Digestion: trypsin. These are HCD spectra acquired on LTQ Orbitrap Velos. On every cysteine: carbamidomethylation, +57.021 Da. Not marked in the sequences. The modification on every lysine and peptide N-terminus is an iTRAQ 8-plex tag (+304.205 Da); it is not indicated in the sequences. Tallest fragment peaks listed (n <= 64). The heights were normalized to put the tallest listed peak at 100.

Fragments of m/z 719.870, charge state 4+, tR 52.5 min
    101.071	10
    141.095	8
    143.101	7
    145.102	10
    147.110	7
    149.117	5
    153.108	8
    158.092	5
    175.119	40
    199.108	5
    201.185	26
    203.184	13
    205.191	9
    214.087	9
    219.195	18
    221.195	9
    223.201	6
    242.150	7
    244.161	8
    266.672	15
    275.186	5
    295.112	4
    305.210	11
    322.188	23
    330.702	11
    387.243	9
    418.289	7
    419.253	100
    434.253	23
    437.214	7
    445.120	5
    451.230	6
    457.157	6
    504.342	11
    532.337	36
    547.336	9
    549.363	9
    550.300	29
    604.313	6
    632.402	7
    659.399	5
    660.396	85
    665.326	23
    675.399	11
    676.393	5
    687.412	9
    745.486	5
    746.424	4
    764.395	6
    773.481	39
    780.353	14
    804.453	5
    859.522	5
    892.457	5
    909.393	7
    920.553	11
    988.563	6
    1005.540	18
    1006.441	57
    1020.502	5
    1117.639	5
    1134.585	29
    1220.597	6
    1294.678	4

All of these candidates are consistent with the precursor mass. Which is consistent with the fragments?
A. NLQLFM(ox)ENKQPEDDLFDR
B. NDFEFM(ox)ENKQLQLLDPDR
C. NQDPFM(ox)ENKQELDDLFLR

(A)
Matches among the b and y ions: 12 for A, 2 for B and 3 for C.

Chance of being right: 99%
Peaks accounted for: 101.071 = imm(Q), 158.092 = y1-17, 175.119 = y1, 242.150 = int(LQ), 295.112 = int(FM(ox)), 305.210 = cleaved tag, 419.253 = b1, 437.214 = y3, 457.157 = int(PEDD), 504.342 = a2, 532.337 = b2, 550.300 = y4, 632.402 = a3, 660.396 = b3, 665.326 = y5, 675.399 = int(NKQ), 676.393 = int(ENK), 745.486 = a4, 773.481 = b4, 780.353 = y6, 804.453 = int(ENKQ), 909.393 = y7, 920.553 = b5, 1006.441 = y8